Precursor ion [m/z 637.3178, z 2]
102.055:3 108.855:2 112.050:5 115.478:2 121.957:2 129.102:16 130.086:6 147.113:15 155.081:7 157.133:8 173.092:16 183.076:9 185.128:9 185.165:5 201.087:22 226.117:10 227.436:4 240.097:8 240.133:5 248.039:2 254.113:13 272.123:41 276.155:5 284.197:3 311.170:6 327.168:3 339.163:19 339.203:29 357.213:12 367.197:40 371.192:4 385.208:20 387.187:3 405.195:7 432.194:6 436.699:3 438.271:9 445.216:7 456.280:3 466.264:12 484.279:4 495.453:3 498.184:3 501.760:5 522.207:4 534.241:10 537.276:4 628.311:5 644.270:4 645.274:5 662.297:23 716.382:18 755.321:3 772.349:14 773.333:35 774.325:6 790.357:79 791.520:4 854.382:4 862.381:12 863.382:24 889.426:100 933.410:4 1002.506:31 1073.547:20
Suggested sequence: EAALVQQEEEK
Match probability: 0.99
Matched intensity: 74%
Annotated peaks: {"147.113": "y1", "276.155": "y2", "405.195": "y3", "534.241": "y4", "662.297": "y5", "790.357": "y6", "889.426": "y7", "445.216": "y7^2", "1002.506": "y8", "501.760": "y8^2", "1073.547": "y9", "537.276": "y9^2", "201.087": "b2", "272.123": "b3", "385.208": "b4", "484.279": "b5", "129.102": "y1-H2O", "130.086": "y1-NH3", "387.187": "y3-H2O", "645.274": "y5-NH3", "772.349": "y6-H2O", "773.333": "y6-NH3", "436.699": "y7-NH3^2", "183.076": "b2-H2O", "254.113": "b3-H2O", "367.197": "b4-H2O", "466.264": "b5-H2O", "102.055": "a1", "173.092": "a2", "357.213": "a4", "456.280": "a5", "628.311": "precursor-H2O^2", "157.133": "internal-AL-CO", "185.128": "internal-AL", "284.197": "internal-ALV"}

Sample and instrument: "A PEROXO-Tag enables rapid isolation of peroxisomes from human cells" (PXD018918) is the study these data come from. The sample was prepared from Homo sapiens. Conditions of this sample: strain: HEK293T; material: whole-cell lysate; extract: none (whole-cell digest); pool: Control-PEROXO and HA-PEROXO cells combined, high pH fractionated. Proteolysis was carried out with trypsin. Acquired on Q Exactive HF-X.